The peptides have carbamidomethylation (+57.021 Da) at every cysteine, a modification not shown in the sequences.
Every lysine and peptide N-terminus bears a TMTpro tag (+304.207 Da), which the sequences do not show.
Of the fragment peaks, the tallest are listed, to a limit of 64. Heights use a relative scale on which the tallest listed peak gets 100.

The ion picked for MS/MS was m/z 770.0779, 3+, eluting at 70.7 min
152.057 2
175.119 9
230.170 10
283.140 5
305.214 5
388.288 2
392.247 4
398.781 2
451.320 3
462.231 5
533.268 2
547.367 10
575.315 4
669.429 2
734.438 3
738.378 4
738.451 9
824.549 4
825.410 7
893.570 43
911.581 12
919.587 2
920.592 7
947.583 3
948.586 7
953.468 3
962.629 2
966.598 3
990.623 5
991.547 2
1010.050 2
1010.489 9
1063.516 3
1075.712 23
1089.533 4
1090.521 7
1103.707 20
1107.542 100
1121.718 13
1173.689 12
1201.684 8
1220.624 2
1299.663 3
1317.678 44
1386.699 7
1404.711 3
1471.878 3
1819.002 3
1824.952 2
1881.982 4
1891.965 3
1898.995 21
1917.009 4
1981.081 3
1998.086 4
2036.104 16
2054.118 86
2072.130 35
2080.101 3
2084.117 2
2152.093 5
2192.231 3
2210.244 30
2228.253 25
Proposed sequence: SKS(+79.97)PIPGQSYLGTER
Confidence in the match: 99%
Mods: phosphorylation on S3
Chemical formula: C86[13C]14H165N22[15N]4O33P
Monoisotopic mass: 2307.2121 Da
Bond coverage: 12 of 14
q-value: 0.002
Taxon: Mus musculus
Order not shown by the fragments: G12-E14
Identified fragments: 175.12 (y1), 283.14 (internal PGQ), 305.21 (whole tag), 392.25 (b1), 462.23 (y4), 575.32 (y5), 738.38 (y6), 824.55 (b2), 825.41 (y7), 893.57 (b3-H3PO4), 953.47 (y8), 990.62 (b4-H3PO4), 991.55 (b3), 1010.49 (y9), 1089.53 (y10-H2O), 1090.52 (y10-NH3), 1103.71 (b5-H3PO4), 1107.54 (y10), 1173.69 (a5), 1201.68 (b5), 1220.62 (y11), 1299.66 (y12-H2O), 1317.68 (y12), 1386.70 (y13-H3PO4), 1819.00 (y14-H3PO4)

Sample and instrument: Organism: Mus musculus. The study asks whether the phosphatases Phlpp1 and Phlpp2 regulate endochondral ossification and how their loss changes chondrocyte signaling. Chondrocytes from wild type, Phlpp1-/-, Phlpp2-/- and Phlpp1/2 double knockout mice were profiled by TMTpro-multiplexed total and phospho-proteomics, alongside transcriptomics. Protease: trypsin. Source instrument: Orbitrap Fusion Lumos.